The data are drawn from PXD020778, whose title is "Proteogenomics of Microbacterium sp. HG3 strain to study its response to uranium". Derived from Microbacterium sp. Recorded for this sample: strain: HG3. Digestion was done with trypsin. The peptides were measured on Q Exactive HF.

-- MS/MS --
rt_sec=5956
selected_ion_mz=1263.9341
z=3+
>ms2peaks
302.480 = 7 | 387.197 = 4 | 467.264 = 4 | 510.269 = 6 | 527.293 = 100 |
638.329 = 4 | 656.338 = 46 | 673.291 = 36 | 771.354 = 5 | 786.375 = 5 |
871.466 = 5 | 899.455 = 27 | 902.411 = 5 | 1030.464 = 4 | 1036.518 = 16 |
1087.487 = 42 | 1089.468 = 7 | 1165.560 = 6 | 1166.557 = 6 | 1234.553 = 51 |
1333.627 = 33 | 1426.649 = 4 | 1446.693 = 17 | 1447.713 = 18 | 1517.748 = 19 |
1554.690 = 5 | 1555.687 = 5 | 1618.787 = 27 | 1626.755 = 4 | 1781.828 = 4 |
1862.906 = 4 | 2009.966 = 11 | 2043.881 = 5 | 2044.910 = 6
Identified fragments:
387.197 b(3)
510.269 y(5)-NH3
527.293 y(5)
638.329 y(6)-H2O
656.338 y(6)
673.291 b(6)
771.354 y(7)
786.375 b(7)
871.466 a(8)
899.455 b(8)
902.411 y(8)
1030.464 y(9)
1036.518 b(9)
1087.487 y(10)
1165.560 b(10)
1166.557 b(10)+i
1234.553 y(11)
1333.627 y(12)
1446.693 y(13)
1517.748 y(14)
1554.690 b(13)
1555.687 b(13)+i
1618.787 y(15)
1781.828 b(16)
Best candidate: TREGNDLIHEMEEAGVFDKTALVFGQMDEPPGTR, probability 0.99
Error: +0.8 ppm
Cleavages seen: 19 of 33
Precursor neutral mass: 3788.780 Da
Residues the ladder does not order: T1-E3, G4-D6, M11-E13, A14-V16, F17-K19, P30-R34